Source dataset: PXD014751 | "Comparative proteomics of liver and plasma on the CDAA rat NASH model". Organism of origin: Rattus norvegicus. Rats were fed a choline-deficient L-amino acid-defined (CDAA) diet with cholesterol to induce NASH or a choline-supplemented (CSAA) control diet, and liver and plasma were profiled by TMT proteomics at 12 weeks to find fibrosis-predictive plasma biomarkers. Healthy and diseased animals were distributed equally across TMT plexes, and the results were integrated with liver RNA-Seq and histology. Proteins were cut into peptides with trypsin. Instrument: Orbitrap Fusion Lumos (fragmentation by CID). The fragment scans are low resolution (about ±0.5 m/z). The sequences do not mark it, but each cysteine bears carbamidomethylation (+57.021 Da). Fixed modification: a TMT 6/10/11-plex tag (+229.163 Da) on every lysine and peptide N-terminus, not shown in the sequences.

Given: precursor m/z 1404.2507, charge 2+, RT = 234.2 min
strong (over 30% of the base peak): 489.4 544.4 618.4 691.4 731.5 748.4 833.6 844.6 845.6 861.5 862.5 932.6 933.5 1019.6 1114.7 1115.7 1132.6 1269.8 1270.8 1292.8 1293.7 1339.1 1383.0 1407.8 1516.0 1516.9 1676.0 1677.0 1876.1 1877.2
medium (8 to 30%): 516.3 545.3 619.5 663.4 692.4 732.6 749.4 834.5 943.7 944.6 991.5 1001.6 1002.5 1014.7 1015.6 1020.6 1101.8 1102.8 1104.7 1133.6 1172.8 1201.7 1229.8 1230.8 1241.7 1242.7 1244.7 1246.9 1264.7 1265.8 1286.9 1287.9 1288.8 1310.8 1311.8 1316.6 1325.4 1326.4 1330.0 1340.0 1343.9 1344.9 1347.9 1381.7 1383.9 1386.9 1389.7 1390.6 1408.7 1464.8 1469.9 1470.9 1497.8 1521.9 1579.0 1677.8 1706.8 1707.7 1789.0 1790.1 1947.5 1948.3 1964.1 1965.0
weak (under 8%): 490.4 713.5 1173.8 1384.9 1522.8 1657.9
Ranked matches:
* QGEFGLASICN[+0.9840]GGGGASAVLIEKL, 0.98
Elemental formula: C117[13C]8H205N29[15N]2O39S; Precursor error: -2.6 ppm; Explained intensity: 79%; Bond coverage: 20 of 23; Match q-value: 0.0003; Protein: Acetyl-CoA acetyltransferase, mitochondrial (Acat1, P17764); Taxon: Rattus norvegicus; Measured neutral mass: 2806.487 Da
Assigned peaks: {"489.4": "y2+", "490.4": "y2+ iso1", "516.3": "a3+", "544.4": "b3+", "545.3": "b3+ iso1", "618.4": "y3+", "619.5": "y3+ iso1", "663.4": "a4+ or y12-H2O++", "691.4": "b4+", "692.4": "b4+ iso1", "713.5": "y4-H2O+", "731.5": "y4+", "732.6": "y4+ iso1", "748.4": "b5+", "749.4": "b5+ iso1", "833.6": "a6+", "844.6": "y5+", "845.6": "y5+ iso1", "861.5": "b6+", "862.5": "b6+ iso1", "932.6": "b7+", "933.5": "b7+ iso1", "943.7": "y6+", "944.6": "y6+ iso1", "991.5": "a8+", "1001.6": "b8-H2O+", "1014.7": "y7+", "1015.6": "y7+ iso1", "1019.6": "b8+", "1020.6": "b8+ iso1", "1101.8": "y8+", "1102.8": "y8+ iso1", "1104.7": "a9+", "1114.7": "b9-H2O+", "1115.7": "b9-H2O+ iso1", "1132.6": "b9+", "1133.6": "b9+ iso1", "1172.8": "y9+", "1173.8": "y9+ iso1", "1229.8": "y10+", "1230.8": "y10+ iso1", "1264.7": "a10+", "1269.8": "y11-NH3+", "1270.8": "y11-NH3+ iso1", "1286.9": "y11+", "1287.9": "y11+ iso1", "1292.8": "b10+", "1293.7": "b10+ iso1", "1343.9": "y12+", "1344.9": "y12+ iso1", "1389.7": "b11-H2O+", "1407.8": "b11+", "1408.7": "b11+ iso1", "1464.8": "b12+", "1516.0": "y14+", "1516.9": "y14+ iso1", "1521.9": "b13+", "1522.8": "b13+ iso1", "1657.9": "y15-H2O+", "1676.0": "y15+", "1677.0": "y15+ iso1", "1706.8": "b16+", "1707.7": "b16+ iso1", "1789.0": "y16+", "1790.1": "y16+ iso1", "1876.1": "y17+", "1877.2": "y17+ iso1", "1964.1": "b19+", "1965.0": "b19+ iso1"}